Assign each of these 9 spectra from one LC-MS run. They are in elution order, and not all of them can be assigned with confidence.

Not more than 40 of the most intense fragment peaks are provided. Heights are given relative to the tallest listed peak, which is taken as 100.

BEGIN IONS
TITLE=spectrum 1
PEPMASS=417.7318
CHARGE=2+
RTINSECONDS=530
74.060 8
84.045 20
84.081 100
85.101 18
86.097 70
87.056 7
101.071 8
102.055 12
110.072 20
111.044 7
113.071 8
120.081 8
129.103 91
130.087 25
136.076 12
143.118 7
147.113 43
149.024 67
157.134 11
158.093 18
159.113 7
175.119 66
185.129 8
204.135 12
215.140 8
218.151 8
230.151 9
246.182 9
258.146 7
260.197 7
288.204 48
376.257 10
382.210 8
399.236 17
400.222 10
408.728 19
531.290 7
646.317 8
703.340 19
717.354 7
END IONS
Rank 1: no confident match

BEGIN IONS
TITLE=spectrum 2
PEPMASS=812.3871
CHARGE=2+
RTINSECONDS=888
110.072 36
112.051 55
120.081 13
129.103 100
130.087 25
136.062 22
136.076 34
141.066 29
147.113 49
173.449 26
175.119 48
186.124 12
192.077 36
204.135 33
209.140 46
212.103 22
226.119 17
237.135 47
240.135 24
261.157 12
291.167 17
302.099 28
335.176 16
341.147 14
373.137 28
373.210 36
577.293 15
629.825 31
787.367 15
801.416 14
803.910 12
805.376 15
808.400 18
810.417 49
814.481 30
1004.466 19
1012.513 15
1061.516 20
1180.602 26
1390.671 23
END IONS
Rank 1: DDAAAPAPKPAMDPEK
Posterior probability: 90%
Elemental formula: C69H110N18O25S; Monoisotopic mass: 1622.7610 Da; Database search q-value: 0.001
Annotated peaks: [(129.103, "y1-H2O"), (147.113, "y1"), (373.210, "y3"), (373.137, "b4"), (302.099, "b3"), (1180.602, "y11"), (130.087, "y1-NH3"), (1012.513, "y9"), (787.367, "y7")]

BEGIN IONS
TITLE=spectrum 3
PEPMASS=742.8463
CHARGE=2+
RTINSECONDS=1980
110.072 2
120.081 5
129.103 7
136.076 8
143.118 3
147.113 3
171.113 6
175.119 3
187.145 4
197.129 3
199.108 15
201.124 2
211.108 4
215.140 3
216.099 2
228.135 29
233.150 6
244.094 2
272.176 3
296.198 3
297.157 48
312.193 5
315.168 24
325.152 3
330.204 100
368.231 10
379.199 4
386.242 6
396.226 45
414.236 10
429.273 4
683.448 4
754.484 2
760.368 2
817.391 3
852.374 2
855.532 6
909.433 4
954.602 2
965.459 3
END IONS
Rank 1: AGDYILMDDGKMR
Posterior probability: 50%
Annotated peaks: [(136.076, "Y immonium"), (965.459, "y8"), (175.119, "y1"), (244.094, "b3"), (852.374, "y7"), (216.099, "a3")]

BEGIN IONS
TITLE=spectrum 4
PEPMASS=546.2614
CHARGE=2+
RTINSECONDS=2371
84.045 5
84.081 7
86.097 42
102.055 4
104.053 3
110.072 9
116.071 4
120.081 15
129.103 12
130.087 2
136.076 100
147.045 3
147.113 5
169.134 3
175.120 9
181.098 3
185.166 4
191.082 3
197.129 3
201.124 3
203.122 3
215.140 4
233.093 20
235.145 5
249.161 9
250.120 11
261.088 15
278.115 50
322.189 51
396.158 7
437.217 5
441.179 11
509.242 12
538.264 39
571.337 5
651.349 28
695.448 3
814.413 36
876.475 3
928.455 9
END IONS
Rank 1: YNYITDFR
Posterior probability: 98%
Elemental formula: C51H70N12O15; Monoisotopic mass: 1090.5084 Da; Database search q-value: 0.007
Annotated peaks: [(136.076, "Y immonium"), (322.189, "y2"), (278.115, "b2"), (86.097, "L/I immonium"), (538.264, "y4"), (814.413, "y6"), (651.349, "y5"), (120.081, "F immonium"), (261.088, "b2-NH3"), (441.179, "b3"), (250.120, "a2"), (175.120, "y1"), (928.455, "y7"), (437.217, "y3"), (215.140, "internal IT"), (197.129, "internal IT-H2O")]

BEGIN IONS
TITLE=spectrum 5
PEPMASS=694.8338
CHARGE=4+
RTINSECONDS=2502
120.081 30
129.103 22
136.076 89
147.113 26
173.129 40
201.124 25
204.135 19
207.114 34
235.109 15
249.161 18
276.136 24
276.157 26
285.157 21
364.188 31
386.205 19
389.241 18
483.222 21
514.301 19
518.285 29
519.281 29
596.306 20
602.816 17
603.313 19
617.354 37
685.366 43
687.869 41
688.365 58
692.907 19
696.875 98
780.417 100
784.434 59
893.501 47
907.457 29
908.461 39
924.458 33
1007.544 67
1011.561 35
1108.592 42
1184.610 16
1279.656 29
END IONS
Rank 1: YDSSQGKYELADKVTAGEDSITVDGK
Posterior probability: 60%
Annotated peaks: [(136.076, "Y immonium"), (924.458, "y18²⁺"), (519.281, "y5"), (147.113, "y1"), (129.103, "y1-H2O"), (204.135, "y2")]
Another precursor seems to contribute: AGFVNIVGNPNVGK, 2+, precursor 693.38. Ions: b3 276.136, y5 514.301, y7 685.366, y8 784.434, y10 1011.561

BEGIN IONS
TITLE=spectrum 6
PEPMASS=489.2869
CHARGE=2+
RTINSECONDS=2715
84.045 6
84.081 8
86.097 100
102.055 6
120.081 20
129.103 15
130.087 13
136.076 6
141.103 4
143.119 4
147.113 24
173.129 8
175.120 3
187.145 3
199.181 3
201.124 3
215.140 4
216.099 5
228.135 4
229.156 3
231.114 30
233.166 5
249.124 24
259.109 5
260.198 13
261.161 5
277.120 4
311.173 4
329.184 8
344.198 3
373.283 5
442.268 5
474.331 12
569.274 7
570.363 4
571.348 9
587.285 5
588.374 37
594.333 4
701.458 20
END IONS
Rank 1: EFINTLIK
Posterior probability: 90%
Alternative assignments: EFINTIIK (10%)
Elemental formula: C46H76N10O13; Monoisotopic mass: 976.5593 Da
Annotated peaks, taking the likeliest candidate: [(86.097, "L/I immonium"), (588.374, "y5"), (147.113, "y1"), (249.124, "a2"), (701.458, "y6"), (120.081, "F immonium"), (129.103, "y1-H2O"), (130.087, "y1-NH3"), (260.198, "y2"), (474.331, "y4"), (571.348, "y5-NH3"), (84.081, "K-NH3 immonium"), (329.184, "internal INT"), (84.045, "E-H2O immonium"), (102.055, "a1"), (373.283, "y3"), (261.161, "internal FI"), (259.109, "b2-H2O"), (233.166, "internal FI-CO"), (442.268, "internal INTL"), (216.099, "internal NT"), (587.285, "b5-H2O"), (277.120, "b2"), (228.135, "internal IN"), (215.140, "internal TL"), (311.173, "internal INT-H2O"), (570.363, "y5-H2O"), (187.145, "internal TL-CO"), (229.156, "y4-NH3²⁺")]

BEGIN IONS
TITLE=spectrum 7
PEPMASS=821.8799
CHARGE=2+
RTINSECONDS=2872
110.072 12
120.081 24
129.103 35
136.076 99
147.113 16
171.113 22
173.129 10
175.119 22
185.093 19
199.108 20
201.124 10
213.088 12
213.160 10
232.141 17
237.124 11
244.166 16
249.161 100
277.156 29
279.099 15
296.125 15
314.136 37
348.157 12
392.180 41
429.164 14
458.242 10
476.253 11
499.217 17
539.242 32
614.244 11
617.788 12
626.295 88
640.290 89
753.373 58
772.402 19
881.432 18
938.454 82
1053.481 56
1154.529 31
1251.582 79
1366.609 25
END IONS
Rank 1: unknown

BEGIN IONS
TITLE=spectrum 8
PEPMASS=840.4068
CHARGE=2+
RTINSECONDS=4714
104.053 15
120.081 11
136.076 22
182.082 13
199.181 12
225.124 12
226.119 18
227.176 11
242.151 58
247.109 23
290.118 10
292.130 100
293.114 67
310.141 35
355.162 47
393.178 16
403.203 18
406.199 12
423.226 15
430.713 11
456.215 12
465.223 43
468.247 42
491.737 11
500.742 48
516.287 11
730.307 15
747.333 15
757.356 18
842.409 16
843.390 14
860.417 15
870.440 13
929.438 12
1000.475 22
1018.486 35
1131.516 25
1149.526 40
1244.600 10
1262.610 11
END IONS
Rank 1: unassigned

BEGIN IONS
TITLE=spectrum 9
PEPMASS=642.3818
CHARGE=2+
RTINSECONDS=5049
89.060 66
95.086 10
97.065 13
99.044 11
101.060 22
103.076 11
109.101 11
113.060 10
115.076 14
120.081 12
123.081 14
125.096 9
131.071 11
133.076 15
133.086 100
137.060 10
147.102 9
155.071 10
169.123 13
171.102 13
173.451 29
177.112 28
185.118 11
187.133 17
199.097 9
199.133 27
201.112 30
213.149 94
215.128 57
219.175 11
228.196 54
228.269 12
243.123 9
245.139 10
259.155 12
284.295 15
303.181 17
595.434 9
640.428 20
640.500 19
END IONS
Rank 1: unidentified

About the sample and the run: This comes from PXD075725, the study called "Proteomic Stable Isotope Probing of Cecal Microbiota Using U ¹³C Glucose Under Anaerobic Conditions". The sample: organism: mouse cecal microbiota; treatment: 100% U-13C glucose labelling; medium: deoxygenated M9 medium with 0.3 g/L sodium thioglycolate; setting: anaerobic incubation. Digestion: trypsin. MS2 spectra: HCD, acquired on Orbitrap Fusion Lumos.